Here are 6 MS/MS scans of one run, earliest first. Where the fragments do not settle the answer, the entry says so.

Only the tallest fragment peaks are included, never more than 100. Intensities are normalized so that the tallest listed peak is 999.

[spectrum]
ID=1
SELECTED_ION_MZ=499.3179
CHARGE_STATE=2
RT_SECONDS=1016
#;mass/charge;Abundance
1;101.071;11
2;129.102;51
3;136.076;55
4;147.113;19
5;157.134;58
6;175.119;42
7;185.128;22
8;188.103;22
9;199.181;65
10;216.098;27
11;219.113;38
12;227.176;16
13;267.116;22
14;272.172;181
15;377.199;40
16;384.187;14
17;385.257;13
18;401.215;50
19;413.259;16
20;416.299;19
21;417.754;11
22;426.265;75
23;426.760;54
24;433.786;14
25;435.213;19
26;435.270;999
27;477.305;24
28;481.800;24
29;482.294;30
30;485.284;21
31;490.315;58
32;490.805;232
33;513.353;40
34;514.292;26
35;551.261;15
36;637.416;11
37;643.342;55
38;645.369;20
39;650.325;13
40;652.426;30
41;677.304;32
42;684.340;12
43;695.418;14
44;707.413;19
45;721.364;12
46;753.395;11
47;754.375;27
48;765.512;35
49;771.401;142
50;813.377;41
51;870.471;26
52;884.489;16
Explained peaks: {"y1-H2O": 129.102, "y1": 147.113, "a2": 188.103, "b2": 216.098, "y3": 416.299, "b7-NH3^2+": 417.754, "b7^2+": 426.265, "y7-NH3^2+": 433.786, "b4": 485.284, "precursor-H2O^2+": 490.315, "precursor-NH3^2+": 490.805, "y4": 513.353, "y5-NH3": 652.426, "b6": 695.418, "y6-NH3": 765.512}
Peptide candidates:
- NTIRPLRK, 0.80

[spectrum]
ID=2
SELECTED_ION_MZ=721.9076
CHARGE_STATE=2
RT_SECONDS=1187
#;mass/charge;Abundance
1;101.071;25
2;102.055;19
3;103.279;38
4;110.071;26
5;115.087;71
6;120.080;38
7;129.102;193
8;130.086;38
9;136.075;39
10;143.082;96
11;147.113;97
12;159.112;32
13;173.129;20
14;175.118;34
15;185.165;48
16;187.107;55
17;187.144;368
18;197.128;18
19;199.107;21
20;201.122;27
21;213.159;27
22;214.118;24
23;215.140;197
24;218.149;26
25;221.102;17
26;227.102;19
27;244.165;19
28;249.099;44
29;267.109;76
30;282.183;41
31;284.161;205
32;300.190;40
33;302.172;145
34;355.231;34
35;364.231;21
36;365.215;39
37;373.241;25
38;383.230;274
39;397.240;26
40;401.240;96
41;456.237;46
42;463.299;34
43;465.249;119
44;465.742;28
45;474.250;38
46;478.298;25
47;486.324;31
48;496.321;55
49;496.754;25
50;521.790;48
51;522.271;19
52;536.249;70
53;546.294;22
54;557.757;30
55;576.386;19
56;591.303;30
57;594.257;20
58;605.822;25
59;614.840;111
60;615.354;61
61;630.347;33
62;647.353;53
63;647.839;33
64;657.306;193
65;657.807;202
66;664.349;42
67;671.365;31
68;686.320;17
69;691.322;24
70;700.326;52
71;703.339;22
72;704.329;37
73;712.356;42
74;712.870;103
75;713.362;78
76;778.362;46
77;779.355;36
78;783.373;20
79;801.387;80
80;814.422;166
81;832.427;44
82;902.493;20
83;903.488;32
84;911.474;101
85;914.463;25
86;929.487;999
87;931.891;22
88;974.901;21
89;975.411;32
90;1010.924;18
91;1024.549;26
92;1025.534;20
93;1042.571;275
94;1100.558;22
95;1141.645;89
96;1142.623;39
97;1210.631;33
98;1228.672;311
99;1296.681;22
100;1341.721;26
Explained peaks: {"imm E": 102.055, "y1-H2O": 129.102, "y1-NH3": 130.086, "y1": 147.113, "int(SV-CO)": 159.112, "int(LS-CO)": 173.129, "int(VL-CO)": 185.165, "int(SV)": 187.107, "a2": 187.144, "b2-H2O": 197.128, "int(PT)": 199.107, "int(LS)": 201.122, "int(VL)": 213.159, "b2": 215.140, "b3-H2O": 284.161, "b3": 302.172, "b4-H2O": 383.230, "b4": 401.240, "int(PW[+15.9949]R)": 456.237, "y7^2+": 465.249, "y8^2+": 521.790, "y10^2+": 614.840, "y6-H2O": 814.422, "y6": 832.427, "y7-H2O": 911.474, "y7": 929.487, "y8-NH3": 1025.534, "y8": 1042.571, "y9": 1141.645, "y10": 1228.672}
Peptide candidates:
- TLSVLPW[+15.9949]RPTEK, 0.70

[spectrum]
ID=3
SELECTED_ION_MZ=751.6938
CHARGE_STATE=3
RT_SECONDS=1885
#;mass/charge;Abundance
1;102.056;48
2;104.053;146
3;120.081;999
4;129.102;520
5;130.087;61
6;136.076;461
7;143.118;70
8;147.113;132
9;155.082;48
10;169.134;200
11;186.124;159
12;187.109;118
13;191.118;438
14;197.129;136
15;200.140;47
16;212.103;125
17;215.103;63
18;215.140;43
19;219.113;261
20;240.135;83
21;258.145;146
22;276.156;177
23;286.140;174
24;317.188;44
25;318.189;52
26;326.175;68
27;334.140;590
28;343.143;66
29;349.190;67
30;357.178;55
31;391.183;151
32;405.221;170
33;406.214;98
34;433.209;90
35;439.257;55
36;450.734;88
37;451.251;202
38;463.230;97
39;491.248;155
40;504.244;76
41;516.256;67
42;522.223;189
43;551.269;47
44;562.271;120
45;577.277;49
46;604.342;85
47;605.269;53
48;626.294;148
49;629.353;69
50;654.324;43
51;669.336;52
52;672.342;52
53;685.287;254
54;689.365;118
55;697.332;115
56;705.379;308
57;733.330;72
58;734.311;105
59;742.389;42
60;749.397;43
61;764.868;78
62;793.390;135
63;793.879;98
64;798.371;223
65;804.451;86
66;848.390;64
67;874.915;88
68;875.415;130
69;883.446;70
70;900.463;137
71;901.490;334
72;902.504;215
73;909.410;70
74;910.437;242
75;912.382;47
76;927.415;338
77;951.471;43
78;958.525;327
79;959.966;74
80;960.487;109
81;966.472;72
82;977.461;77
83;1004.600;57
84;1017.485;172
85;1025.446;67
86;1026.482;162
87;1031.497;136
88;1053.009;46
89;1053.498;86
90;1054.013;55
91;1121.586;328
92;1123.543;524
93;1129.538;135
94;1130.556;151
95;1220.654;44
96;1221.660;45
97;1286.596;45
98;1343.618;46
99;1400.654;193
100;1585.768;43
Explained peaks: {"imm E": 102.056, "imm M": 104.053, "imm F": 120.081, "y1-H2O": 129.102, "y1-NH3": 130.087, "imm Y": 136.076, "y1": 147.113, "int(PV-CO)": 169.134, "int(GK)": 186.124, "int(DV-CO)": 187.109, "a2": 191.118, "int(PV)": 197.129, "int(DV)": 215.103, "b2": 219.113, "y2-H2O": 258.145, "y2": 276.156, "int(ADV)": 286.140, "b3": 334.140, "y5^2+": 343.143, "int(YGK)": 349.190, "int(ADVA)": 357.178, "y3": 391.183, "b4": 433.209, "int(PVEL)": 439.257, "b5": 504.244, "y4": 522.223, "y9^2+": 562.271, "b13-H2O^2+": 654.324, "y5": 685.287, "y13^2+": 764.868, "y14^2+": 793.390, "y6": 798.371, "y15^2+": 874.915, "y15^2+ 13C": 875.415, "y7-H2O": 909.410, "y16^2+": 910.437, "y7": 927.415, "y17-NH3^2+": 951.471, "y17^2+": 959.966, "b10": 966.472, "y18^2+": 1017.485, "y8": 1026.482, "y19^2+": 1053.009, "b19^2+": 1053.498, "y9": 1123.543, "b11": 1129.538, "y10": 1286.596, "y11": 1343.618, "y12": 1400.654, "y14": 1585.768}
Peptide candidates:
- FADVAYGKGGYPVELYMDEK with an M+1 precursor, 0.99
Source protein: Protein-export membrane protein SecD (secD, Q6LX30)

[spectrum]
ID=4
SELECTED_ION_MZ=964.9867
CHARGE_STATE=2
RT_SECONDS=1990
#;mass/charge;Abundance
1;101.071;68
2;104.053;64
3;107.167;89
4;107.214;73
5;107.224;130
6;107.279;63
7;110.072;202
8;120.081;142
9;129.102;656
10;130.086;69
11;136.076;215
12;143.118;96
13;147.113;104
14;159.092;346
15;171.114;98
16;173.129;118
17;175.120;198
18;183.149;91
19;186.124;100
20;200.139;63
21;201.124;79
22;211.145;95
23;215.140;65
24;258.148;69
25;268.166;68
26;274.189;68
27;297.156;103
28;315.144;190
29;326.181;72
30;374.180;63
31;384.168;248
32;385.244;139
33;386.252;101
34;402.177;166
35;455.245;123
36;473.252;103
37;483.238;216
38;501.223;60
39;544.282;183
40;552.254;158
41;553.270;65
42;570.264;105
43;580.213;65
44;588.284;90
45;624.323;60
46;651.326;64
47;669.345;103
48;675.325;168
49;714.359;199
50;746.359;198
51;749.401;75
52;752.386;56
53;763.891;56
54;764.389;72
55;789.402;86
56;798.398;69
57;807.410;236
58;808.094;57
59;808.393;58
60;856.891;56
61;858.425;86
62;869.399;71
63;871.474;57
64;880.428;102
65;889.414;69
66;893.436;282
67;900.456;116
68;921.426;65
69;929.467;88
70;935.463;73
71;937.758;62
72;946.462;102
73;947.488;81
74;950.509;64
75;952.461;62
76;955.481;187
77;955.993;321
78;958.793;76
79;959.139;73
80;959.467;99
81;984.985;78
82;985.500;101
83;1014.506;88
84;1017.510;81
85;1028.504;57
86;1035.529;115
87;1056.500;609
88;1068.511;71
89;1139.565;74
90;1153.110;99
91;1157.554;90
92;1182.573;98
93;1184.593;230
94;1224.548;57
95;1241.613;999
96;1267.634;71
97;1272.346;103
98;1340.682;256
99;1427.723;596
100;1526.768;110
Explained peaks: {"a2": 101.071, "imm M": 104.053, "imm F": 120.081, "imm Y": 136.076, "imm W": 159.092, "y1": 175.120, "int(GK)": 186.124, "b3": 315.144, "y3-NH3": 326.181, "a4": 374.180, "b4-H2O": 384.168, "b4": 402.177, "b5-H2O": 483.238, "y6": 544.282, "b6-H2O": 570.264, "b6": 588.284, "b7-H2O": 669.345, "y7": 675.325, "y14^2+": 714.359, "y8": 746.359, "y15^2+": 763.891, "y15^2+ 13C": 764.389, "y16-H2O^2+": 798.398, "y16^2+": 807.410, "y9": 893.436, "y17^2+": 900.456, "precursor-H2O^2+": 955.481, "b10-H2O": 1017.510, "b10": 1035.529, "y10": 1056.500, "b11": 1182.573, "y11": 1184.593, "y12": 1241.613, "y13": 1340.682, "y14": 1427.723, "y15": 1526.768}
Peptide candidates:
- AGWSVSVGKYFAMGSGPAR with an M+1 precursor, 0.99
Source protein: Methenyltetrahydromethanopterin cyclohydrolase (mch, Q6LY02)

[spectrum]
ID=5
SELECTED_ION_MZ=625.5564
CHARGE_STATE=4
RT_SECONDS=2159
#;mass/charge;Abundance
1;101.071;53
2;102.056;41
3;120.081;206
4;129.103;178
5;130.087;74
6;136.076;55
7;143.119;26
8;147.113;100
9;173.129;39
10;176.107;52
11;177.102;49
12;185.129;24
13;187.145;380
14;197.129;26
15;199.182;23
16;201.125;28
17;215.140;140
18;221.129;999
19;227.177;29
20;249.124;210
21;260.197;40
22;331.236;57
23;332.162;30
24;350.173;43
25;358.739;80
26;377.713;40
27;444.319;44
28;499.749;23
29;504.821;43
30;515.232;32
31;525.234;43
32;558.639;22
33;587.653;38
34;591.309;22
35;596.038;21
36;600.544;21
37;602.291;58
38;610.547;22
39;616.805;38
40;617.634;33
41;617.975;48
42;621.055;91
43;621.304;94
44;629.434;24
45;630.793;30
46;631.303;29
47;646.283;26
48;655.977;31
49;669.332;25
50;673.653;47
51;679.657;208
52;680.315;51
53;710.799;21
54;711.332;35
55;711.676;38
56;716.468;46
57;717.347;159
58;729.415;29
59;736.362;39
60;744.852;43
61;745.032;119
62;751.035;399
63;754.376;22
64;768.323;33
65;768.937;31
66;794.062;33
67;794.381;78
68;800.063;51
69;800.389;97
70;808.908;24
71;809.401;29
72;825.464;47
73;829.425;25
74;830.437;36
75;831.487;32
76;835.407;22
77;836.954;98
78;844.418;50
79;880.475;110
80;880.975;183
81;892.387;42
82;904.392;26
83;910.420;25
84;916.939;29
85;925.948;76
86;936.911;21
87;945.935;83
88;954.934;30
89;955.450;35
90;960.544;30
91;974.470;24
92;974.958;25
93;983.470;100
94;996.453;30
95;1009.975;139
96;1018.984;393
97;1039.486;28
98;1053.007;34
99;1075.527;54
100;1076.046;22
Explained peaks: {"imm E": 102.056, "imm F": 120.081, "y1-H2O": 129.103, "y1-NH3": 130.087, "imm Y": 136.076, "y1": 147.113, "int(IA)": 185.129, "int(TI-CO)": 187.145, "int(TI-H2O)": 197.129, "int(TI)": 215.140, "a2": 221.129, "b2": 249.124, "y2": 260.197, "y3": 331.236, "b3-H2O": 332.162, "b3": 350.173, "y7^2+": 358.739, "y4": 444.319, "y16^3+": 617.634, "precursor-H2O^4+": 621.055, "precursor-NH3^4+": 621.304, "y6": 629.434, "y11^2+": 630.793, "b6-H2O": 631.303, "y17^3+": 655.977, "y18^3+": 679.657, "y7": 716.468, "y19^3+": 717.347, "y13^2+": 744.852, "y20^3+": 751.035, "b7-H2O": 794.381, "y21^3+": 800.063, "y14-NH3^2+": 800.389, "y14^2+": 808.908, "y8": 831.487, "y15-H2O^2+": 835.407, "y15^2+": 844.418, "b15^2+": 892.387, "y16-H2O^2+": 916.939, "y16^2+": 925.948, "y9": 960.544, "y17-H2O^2+": 974.470, "y17-NH3^2+": 974.958, "y17^2+": 983.470, "y18-H2O^2+": 1009.975, "y18^2+": 1018.984, "y19^2+": 1075.527}
Peptide candidates:
- TFTIADYAKLDFDEDSGKIALK plus a calcium ion in place of two protons (+37.947 Da), site not determined, 0.90
Source protein: S-layer protein (slp, Q6M088)

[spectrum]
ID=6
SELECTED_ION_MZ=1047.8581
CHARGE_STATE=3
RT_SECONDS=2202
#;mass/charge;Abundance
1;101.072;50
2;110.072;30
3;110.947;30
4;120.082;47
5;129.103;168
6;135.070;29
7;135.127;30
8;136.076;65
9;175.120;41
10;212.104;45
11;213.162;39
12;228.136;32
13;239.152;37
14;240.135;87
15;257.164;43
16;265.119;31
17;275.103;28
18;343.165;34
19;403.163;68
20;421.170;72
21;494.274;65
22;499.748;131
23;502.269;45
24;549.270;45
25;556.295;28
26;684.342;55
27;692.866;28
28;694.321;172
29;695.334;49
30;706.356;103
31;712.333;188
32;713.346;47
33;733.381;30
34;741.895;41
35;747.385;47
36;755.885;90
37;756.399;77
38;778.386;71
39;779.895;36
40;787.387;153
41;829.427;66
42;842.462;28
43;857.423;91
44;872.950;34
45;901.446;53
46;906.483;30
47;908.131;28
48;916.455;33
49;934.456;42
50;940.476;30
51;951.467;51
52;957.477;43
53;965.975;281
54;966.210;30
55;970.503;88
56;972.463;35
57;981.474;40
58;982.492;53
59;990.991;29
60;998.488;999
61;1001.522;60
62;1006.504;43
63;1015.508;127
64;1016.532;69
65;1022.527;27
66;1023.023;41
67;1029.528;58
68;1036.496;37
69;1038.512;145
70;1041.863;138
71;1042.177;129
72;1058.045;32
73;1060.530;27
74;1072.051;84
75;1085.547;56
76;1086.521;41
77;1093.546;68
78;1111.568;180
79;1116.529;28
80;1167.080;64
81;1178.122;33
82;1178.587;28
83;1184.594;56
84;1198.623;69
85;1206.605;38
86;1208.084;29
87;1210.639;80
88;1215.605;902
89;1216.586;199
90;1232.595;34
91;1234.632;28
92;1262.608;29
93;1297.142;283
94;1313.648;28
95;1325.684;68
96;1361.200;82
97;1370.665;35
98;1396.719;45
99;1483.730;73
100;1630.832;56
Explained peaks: {"imm Q": 101.072, "imm F": 120.082, "imm Y": 136.076, "y1": 175.120, "int(PN)": 212.104, "int(VI)": 213.162, "int(QV)": 228.136, "int(DQV)": 343.165, "int(FSAD)": 421.170, "y9^2+": 499.748, "b4": 502.269, "y10^2+": 556.295, "b11^2+": 706.356, "b12-NH3^2+": 747.385, "b12^2+": 755.885, "b6": 778.386, "y7": 787.387, "b13^2+": 829.427, "b14^2+": 872.950, "y8": 901.446, "b7": 906.483, "b16^2+": 965.975, "y18-NH3^2+": 970.503, "y9-NH3": 981.474, "y9": 998.488, "b17-H2O^2+": 1006.504, "b17^2+": 1015.508, "y19^2+": 1036.496, "precursor-NH3^3+": 1041.863, "b18^2+": 1072.051, "y10": 1111.568, "b9": 1184.594, "y11": 1210.639, "y12": 1325.684, "y13": 1396.719, "y14": 1483.730, "y15": 1630.832}
Peptide candidates:
- TPFRFEKYDQVVFSADVIPNPMNAAQR with an M+1 precursor, 0.99
Source protein: Ribonuclease J (rnj, Q6M173)

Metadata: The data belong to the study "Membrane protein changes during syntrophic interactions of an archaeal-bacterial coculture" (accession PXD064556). Species in the dataset: Nitratidesulfovibrio vulgaris str. Hildenborough and Methanococcus maripaludis S2. Sample details: treatment: monoculture; material: whole cells; medium: CCMA medium, anaerobic, 37 °C; time: stationary phase. Peptides were generated by digestion with trypsin. MS instrument: Orbitrap Exploris 480 | fragmentation: HCD.